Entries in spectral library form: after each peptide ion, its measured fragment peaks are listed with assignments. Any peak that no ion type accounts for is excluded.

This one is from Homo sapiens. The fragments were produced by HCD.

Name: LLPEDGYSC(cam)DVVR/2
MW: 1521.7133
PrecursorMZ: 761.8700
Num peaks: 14
136.077 21 Y immonium
175.120 22 y1
199.108 35 internal PE-28
199.181 38 a2
227.103 43 internal PE
227.176 7 b2
342.129 29 internal PED
648.782 100 y11^2+
735.342 32 y6
898.397 8 y7
955.430 32 y8
1070.469 52 y9
1199.493 25 y10
1296.535 40 y11
Estimated confidence: 99%